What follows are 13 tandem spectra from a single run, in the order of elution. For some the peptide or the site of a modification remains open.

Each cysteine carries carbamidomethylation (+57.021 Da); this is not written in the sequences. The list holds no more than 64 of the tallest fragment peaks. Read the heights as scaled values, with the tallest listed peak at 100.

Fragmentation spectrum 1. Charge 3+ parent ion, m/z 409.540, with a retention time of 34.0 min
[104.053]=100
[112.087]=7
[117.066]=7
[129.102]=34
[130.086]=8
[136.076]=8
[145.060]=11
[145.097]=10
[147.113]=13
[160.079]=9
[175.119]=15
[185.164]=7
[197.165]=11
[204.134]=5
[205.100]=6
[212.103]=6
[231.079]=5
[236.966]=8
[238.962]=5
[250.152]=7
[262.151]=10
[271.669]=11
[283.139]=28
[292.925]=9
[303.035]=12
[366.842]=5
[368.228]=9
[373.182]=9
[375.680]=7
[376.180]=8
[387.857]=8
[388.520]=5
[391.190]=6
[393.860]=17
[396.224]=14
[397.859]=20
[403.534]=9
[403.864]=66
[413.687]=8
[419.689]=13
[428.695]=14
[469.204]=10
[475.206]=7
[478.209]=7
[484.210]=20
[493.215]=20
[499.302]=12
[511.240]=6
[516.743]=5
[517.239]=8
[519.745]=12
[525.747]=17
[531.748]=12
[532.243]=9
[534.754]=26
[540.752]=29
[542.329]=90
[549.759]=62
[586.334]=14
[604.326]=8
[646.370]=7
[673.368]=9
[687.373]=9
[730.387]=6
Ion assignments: 112.087 = R-NH3 immonium, 175.119 = y1, 262.151 = y2, 366.842 = y10 3+, 403.534 = precursor-H2O 3+, 403.864 = precursor-NH3 3+, 419.689 = y8-H2O 2+, 428.695 = y8 2+, 484.210 = y9-H2O 2+, 493.215 = y9 2+, 540.752 = y10-H2O 2+, 549.759 = y10 2+
Candidates:
1. KLESAGVIESR + a calcium ion in place of two protons (+37.947 Da) (site open)	moderate, 65%

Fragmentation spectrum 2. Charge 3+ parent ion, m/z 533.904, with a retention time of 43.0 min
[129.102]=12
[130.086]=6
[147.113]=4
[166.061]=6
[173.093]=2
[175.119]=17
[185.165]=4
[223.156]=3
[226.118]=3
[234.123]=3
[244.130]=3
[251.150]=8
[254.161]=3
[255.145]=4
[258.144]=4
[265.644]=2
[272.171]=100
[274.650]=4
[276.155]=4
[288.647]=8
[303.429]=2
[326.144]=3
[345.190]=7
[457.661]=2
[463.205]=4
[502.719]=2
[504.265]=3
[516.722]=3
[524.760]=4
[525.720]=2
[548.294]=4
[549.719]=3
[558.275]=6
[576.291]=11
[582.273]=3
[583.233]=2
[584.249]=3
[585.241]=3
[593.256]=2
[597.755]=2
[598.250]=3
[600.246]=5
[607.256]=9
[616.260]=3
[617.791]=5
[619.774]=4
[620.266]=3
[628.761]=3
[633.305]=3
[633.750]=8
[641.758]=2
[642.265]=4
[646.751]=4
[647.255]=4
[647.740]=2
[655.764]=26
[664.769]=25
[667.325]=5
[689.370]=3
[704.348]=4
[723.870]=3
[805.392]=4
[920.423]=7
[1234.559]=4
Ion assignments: 175.119 = y1, 254.161 = y2-H2O, 255.145 = y2-NH3, 272.171 = y2, 516.722 = b9-H2O 2+, 525.720 = b9 2+, 598.250 = b10-H2O 2+, 607.256 = b10 2+, 628.761 = y10 2+, 655.764 = b11-H2O 2+, 664.769 = b11 2+
Candidates:
1. ETLAEKPNEYDPR + a calcium ion in place of two protons (+37.947 Da) (site open)	strong, 90%
Protein: Fructose-bisphosphate aldolase (BATR1942_16520, A0ABN3ZGP5)

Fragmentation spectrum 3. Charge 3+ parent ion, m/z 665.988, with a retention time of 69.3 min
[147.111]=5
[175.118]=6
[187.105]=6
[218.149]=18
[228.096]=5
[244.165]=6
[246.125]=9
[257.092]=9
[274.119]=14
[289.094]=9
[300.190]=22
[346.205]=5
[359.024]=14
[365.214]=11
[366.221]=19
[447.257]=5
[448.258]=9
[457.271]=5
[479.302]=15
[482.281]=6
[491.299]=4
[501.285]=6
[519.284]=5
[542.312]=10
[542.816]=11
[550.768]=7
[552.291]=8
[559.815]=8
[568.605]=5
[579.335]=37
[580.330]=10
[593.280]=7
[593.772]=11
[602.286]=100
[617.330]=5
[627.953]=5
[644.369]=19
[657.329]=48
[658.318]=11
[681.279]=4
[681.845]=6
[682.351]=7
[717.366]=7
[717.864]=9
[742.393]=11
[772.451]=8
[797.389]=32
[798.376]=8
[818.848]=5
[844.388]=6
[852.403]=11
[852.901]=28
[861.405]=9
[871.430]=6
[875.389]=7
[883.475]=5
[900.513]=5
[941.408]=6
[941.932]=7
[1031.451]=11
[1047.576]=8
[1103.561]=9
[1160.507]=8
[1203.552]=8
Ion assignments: 147.111 = y1, 218.149 = y2, 246.125 = a2, 274.119 = b2, 346.205 = y3, 559.815 = y10 2+, 617.330 = y11 2+, 627.953 = y16 3+, 644.369 = y6, 681.845 = y12 2+, 682.351 = y12 2+ iso1, 717.366 = y13 2+, 717.864 = y13 2+ iso1, 772.451 = y7, 797.389 = y14 2+, 852.403 = y15-H2O 2+, 852.901 = y15-NH3 2+, 861.405 = y15 2+, 883.475 = y8-NH3, 900.513 = y8, 941.408 = y16 2+, 1047.576 = y9
Candidates:
1. LCQCAEDAFQKGLQQAK at M+1	very strong, 99%
Mods: only the fixed ones
Bond coverage: 14 of 16
Protein: Methionine aminopeptidase (map, A0ABN3Z8L6)

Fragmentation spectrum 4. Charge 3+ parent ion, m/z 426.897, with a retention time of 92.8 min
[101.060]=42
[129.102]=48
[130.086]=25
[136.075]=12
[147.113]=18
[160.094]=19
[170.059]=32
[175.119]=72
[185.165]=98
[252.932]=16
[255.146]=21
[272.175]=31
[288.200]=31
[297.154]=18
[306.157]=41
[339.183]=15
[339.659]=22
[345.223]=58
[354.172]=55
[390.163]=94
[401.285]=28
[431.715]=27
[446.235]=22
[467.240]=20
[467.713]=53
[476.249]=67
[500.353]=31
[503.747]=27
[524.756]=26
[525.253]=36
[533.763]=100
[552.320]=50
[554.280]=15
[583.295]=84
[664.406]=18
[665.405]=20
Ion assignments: 175.119 = y1, 185.165 = a2, 288.200 = y2, 401.285 = y3, 467.240 = y8-H2O 2+, 476.249 = y8 2+, 500.353 = y4, 524.756 = y9-H2O 2+, 525.253 = y9-NH3 2+, 533.763 = y9 2+, 583.295 = y10 2+
Candidates:
1. LVDVAQDVIIR, carrying a calcium ion in place of two protons (+37.947 Da) at an undetermined site	strong, 90%
Protein: DNA-directed RNA polymerase subunit beta' (rpoC, A0ABM5M3F4)

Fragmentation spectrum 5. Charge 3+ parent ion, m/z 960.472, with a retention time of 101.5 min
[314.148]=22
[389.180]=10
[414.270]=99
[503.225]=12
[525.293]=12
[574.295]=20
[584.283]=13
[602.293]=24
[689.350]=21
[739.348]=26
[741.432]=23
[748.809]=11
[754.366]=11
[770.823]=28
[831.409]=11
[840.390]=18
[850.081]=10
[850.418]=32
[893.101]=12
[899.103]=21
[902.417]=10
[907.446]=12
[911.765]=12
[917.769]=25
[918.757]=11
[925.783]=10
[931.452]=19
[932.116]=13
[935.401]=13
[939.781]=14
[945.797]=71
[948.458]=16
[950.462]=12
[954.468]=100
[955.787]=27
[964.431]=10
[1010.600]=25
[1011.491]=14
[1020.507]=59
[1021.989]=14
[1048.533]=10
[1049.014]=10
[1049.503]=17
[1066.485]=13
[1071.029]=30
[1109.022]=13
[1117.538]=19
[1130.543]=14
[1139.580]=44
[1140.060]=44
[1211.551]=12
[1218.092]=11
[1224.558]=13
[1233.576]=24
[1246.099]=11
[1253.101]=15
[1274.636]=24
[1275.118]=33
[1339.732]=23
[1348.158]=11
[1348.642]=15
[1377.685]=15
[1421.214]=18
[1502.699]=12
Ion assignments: 314.148 = b3-H2O, 389.180 = b4, 414.270 = y4, 503.225 = b6, 525.293 = y5-NH3, 574.295 = a7, 584.283 = b7-H2O, 602.293 = b7, 689.350 = y13 2+, 739.348 = b8, 741.432 = y7, 840.390 = b9, 850.081 = y25 3+, 899.103 = y26 3+, 907.446 = y17 2+, 935.401 = b18 2+, 954.468 = precursor-H2O 3+, 1010.600 = y10, 1011.491 = y19-H2O 2+, 1020.507 = y19 2+, 1066.485 = b11, 1071.029 = y20 2+, 1130.543 = y21-H2O 2+, 1139.580 = y21 2+, 1224.558 = b24-H2O 2+, 1233.576 = b24 2+, 1246.099 = y24 2+, 1274.636 = y25 2+, 1348.158 = y26 2+, 1377.685 = y13, 1502.699 = b15
Candidates:
1. SPFGGGVHTPELHADSLEGLVAQQPGLK with a calcium ion in place of two protons (+37.947 Da); the site is not settled	weak, 40%

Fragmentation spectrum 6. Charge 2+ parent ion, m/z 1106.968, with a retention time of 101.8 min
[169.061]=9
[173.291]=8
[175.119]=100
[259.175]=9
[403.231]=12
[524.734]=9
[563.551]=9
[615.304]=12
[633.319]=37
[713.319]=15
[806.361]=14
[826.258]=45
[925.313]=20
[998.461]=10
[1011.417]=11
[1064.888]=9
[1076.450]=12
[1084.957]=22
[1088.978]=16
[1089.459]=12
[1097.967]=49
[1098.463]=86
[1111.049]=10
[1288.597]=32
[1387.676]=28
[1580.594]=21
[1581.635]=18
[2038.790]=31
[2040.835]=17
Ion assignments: 175.119 = y1, 403.231 = y3, 615.304 = y5-H2O, 633.319 = y5, 826.258 = b8, 925.313 = b9, 1097.967 = precursor-H2O 2+, 1098.463 = precursor-NH3 2+, 1288.597 = y11, 1387.676 = y12, 1580.594 = b15, 2038.790 = b19
Candidates:
1. ASENAEADVPQAMIDTELDR, carrying a calcium ion in place of two protons (+37.947 Da) at an undetermined site	weak, 40%

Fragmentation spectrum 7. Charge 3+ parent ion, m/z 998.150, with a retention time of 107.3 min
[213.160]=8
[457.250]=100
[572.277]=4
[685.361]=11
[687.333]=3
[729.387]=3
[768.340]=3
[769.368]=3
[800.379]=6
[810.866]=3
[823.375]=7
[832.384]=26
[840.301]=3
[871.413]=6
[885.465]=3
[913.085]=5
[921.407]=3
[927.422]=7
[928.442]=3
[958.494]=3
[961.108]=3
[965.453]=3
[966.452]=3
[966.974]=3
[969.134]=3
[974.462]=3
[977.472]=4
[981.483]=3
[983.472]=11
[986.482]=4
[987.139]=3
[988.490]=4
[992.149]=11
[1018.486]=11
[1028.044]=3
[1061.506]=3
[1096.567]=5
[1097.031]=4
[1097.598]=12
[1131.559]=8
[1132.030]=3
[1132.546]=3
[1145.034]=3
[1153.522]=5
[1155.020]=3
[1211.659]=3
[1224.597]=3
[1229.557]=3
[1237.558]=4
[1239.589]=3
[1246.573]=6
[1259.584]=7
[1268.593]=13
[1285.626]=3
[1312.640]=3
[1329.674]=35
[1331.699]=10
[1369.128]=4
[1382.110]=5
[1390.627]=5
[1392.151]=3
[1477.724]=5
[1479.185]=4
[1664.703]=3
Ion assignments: 213.160 = b2, 457.250 = y4, 572.277 = y5, 685.361 = y6, 687.333 = b8, 729.387 = y13 2+, 768.340 = b15 2+, 800.379 = y7, 823.375 = b16-H2O 2+, 832.384 = b16 2+, 840.301 = b9, 871.413 = y8, 992.149 = precursor-H2O 3+, 1018.486 = y9, 1061.506 = b20 2+, 1097.031 = b21 2+, 1131.559 = y10, 1145.034 = y20-NH3 2+, 1239.589 = y22 2+, 1259.584 = b24-H2O 2+, 1268.593 = b24 2+, 1312.640 = y12-NH3, 1329.674 = y12, 1382.110 = y26-NH3 2+, 1390.627 = y26 2+
Candidates:
1. LVSGGTGDDSKGYFIKPTIFADLDPNAR + a calcium ion in place of two protons (+37.947 Da) (site open)	weak, 40%

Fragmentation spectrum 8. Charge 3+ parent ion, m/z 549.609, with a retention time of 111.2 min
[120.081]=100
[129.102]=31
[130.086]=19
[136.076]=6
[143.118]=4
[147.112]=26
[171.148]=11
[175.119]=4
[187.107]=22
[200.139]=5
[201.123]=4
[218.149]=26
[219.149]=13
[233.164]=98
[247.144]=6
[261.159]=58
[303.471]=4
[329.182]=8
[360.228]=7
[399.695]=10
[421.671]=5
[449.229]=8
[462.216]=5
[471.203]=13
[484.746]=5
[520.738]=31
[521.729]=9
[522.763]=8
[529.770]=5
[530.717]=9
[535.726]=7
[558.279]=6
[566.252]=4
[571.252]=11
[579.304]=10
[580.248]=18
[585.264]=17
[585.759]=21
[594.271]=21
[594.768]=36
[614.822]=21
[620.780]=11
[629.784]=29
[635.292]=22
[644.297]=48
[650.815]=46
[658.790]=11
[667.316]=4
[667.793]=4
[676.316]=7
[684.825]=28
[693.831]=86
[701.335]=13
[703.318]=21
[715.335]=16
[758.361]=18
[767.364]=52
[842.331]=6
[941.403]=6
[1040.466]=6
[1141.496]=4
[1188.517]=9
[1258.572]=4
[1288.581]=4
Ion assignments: 120.081 = F immonium, 129.102 = y1-H2O, 130.086 = y1-NH3, 147.112 = y1, 200.139 = y2-H2O, 201.123 = y2-NH3, 218.149 = y2, 219.149 = internal FV-CO, 233.164 = a2, 247.144 = internal FV, 261.159 = b2, 329.182 = y3-H2O, 360.228 = b3, 566.252 = y11 2+, 585.759 = y12-H2O 2+, 594.768 = y12 2+, 635.292 = y13-H2O 2+, 644.297 = y13 2+, 684.825 = y14-H2O 2+, 693.831 = y14 2+, 758.361 = y15-H2O 2+, 767.364 = y15 2+, 1188.517 = y12
Candidates:
1. LFVVGGAGSLFVDEAK with a calcium ion in place of two protons (+37.947 Da); the site is not settled	weak, 40%

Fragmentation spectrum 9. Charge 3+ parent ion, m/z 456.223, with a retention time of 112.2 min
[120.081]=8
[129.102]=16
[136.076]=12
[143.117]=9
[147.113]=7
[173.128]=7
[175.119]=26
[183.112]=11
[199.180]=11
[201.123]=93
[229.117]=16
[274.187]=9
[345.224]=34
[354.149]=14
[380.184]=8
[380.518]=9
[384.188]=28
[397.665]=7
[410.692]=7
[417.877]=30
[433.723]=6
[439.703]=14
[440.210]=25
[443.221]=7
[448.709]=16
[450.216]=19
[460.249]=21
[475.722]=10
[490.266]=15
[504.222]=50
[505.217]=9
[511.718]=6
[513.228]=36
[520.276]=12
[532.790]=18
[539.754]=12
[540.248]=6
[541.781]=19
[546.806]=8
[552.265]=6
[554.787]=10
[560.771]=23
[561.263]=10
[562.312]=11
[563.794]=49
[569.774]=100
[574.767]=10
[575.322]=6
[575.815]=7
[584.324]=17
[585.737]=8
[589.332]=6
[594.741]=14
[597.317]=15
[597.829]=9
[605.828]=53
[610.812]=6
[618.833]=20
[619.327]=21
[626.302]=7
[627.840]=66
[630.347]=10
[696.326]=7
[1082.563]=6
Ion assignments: 175.119 = y1, 201.123 = a2, 229.117 = b2, 274.187 = y2, 345.224 = y3, 380.184 = y10 3+, 380.518 = y10 3+ iso1, 417.877 = y11 3+, 439.703 = y8-H2O 2+, 443.221 = y4-NH3, 448.709 = y8 2+, 450.216 = precursor-H2O 3+, 460.249 = y4, 504.222 = y9-H2O 2+, 513.228 = y9 2+, 560.771 = y10-H2O 2+, 561.263 = y10-NH3 2+, 569.774 = y10 2+, 630.347 = y6
Candidates:
1. DLIEEVGLDAVR with a calcium ion in place of two protons (+37.947 Da) (unlocalised)	strong, 90%
Protein: Arginine--tRNA ligase (argS, A0ABN3ZG68)

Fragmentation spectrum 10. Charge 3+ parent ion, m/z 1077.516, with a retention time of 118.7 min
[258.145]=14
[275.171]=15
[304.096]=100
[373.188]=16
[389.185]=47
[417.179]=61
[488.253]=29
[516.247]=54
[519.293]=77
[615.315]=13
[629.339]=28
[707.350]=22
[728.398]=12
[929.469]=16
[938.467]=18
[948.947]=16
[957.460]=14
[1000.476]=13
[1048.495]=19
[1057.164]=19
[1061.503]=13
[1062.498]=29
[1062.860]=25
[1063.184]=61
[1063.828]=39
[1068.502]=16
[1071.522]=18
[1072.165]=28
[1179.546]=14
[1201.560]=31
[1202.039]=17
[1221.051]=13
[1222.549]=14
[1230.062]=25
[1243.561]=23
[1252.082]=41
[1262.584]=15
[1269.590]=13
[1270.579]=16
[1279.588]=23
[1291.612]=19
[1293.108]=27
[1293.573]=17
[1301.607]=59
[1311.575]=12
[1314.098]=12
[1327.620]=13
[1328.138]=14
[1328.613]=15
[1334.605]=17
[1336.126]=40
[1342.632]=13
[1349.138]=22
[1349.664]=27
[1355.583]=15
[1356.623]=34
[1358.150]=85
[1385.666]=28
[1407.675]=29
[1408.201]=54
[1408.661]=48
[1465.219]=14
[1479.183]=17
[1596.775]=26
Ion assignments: 258.145 = y2-NH3, 275.171 = y2, 304.096 = b3, 373.188 = internal PFQ, 389.185 = a4, 417.179 = b4, 488.253 = a5, 516.247 = b5, 519.293 = y4, 629.339 = b6, 707.350 = y6, 728.398 = b7, 929.469 = y16-H2O 2+, 938.467 = y16 2+, 1071.522 = precursor-H2O 3+, 1201.560 = y21 2+, 1243.561 = y22-NH3 2+, 1252.082 = y22 2+, 1262.584 = b23 2+, 1293.108 = y23-NH3 2+, 1301.607 = y23 2+, 1349.138 = y24-H2O 2+, 1355.583 = b13, 1356.623 = b25 2+, 1358.150 = y24 2+, 1407.675 = y25 2+
Candidates:
1. GMDIVIVTTANSDEEARELLTQVGMPFQK + a calcium ion in place of two protons (+37.947 Da) (site open)	weak, 40%

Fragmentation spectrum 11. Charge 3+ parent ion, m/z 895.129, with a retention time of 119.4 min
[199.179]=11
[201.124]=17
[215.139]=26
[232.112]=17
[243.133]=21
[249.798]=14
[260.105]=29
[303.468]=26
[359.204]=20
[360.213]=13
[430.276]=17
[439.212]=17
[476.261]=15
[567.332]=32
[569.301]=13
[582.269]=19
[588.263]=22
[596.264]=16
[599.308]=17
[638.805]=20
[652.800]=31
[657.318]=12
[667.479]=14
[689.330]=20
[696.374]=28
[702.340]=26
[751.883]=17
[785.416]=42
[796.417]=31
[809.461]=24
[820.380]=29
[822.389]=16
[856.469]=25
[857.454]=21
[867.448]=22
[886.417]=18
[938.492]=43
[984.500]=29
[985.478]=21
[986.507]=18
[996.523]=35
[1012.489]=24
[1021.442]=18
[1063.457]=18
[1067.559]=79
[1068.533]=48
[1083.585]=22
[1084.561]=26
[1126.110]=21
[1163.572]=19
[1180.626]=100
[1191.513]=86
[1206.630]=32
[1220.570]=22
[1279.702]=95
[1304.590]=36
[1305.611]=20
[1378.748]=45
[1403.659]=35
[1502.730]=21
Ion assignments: 215.139 = internal LE-CO, 243.133 = internal LE, 430.276 = y4, 567.332 = y5, 596.264 = b12 2+, 652.800 = b13 2+, 689.330 = b6, 696.374 = y6, 702.340 = b14 2+, 751.883 = b15 2+, 809.461 = y7, 820.380 = b7, 938.492 = y8, 985.478 = b19-NH3 2+, 1063.457 = b10, 1067.559 = y9, 1180.626 = y10, 1191.513 = b12, 1206.630 = y23 2+, 1279.702 = y11, 1304.590 = b13, 1378.748 = y12, 1403.659 = b14, 1502.730 = b15
Candidates:
1. NRDGFVMGEGAGIVVLEELEHALAR at M+1	very strong, 99%
Mods: none
Bond coverage: 14 of 24
Protein: 3-oxoacyl-[acyl-carrier-protein] synthase 2 (BATR1942_03300, A0ABM5LV39)

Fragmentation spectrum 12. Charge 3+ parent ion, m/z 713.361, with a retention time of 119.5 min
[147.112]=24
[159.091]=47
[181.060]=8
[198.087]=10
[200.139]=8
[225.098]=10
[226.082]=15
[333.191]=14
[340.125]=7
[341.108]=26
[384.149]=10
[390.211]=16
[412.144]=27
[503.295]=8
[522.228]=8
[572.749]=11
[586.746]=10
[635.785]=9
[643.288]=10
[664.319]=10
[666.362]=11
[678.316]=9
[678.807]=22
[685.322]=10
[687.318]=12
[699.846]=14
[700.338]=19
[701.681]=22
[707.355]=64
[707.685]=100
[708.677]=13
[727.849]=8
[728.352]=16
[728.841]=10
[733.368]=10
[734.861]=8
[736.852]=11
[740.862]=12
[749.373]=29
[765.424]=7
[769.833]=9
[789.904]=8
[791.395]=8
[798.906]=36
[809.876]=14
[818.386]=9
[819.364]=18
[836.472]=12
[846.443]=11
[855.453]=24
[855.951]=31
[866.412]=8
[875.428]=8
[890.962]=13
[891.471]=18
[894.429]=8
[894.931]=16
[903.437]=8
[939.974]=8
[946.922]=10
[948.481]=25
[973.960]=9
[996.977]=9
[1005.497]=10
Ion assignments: 147.112 = y1, 159.091 = W immonium, 225.098 = b2-H2O, 226.082 = b2-NH3, 333.191 = y2, 340.125 = b3-H2O, 341.108 = b3-NH3, 390.211 = y3, 412.144 = b4-NH3, 503.295 = y4, 664.319 = y11 2+, 666.362 = y5, 699.846 = y12 2+, 707.355 = precursor-H2O 3+, 707.685 = precursor-NH3 3+, 740.862 = y13-NH3 2+, 749.373 = y13 2+, 765.424 = y6, 789.904 = y14-H2O 2+, 798.906 = y14 2+, 836.472 = y7, 846.443 = y15-H2O 2+, 855.453 = y15 2+, 855.951 = y15 2+ iso1, 890.962 = y16 2+, 891.471 = y16 2+ iso1, 939.974 = y17-NH3 2+, 948.481 = y17 2+, 996.977 = y18-NH3 2+, 1005.497 = y18 2+
Candidates:
1. QNDALVVAPNELAVYLGWK with a potassium ion in place of a proton (+37.956 Da); the site is not settled	strong, 90%
Protein: UPF0173 metal-dependent hydrolase BATR1942_12435 (BATR1942_12435, A0ABM5LZS8)

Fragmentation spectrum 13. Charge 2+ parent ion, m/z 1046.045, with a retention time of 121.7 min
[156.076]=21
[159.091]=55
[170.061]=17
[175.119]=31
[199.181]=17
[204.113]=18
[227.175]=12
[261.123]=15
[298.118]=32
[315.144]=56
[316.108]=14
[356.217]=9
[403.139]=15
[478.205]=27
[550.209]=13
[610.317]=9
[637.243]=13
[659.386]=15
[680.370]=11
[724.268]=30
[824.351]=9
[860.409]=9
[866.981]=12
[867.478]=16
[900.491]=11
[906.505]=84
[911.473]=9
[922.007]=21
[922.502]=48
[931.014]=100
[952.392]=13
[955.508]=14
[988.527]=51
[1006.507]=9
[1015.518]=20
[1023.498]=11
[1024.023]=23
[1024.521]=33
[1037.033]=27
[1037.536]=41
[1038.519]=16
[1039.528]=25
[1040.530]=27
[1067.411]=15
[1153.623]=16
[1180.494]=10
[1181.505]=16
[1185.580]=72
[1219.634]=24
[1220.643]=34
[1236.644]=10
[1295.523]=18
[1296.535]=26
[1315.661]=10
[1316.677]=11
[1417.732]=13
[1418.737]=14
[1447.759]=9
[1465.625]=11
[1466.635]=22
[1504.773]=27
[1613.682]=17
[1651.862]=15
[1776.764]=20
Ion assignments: none made
Candidates: no confident match

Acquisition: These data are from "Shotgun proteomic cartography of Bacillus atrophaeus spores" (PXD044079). This sample is of Bacillus atrophaeus ATCC 9372 origin. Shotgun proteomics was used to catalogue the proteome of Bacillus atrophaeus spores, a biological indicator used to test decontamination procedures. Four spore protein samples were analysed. Conditions of this sample: strain: ATCC 9372; material: spores; extract: SDS-PAGE single band, trypsin digest. Digestion enzyme: trypsin. Source instrument: Q Exactive HF.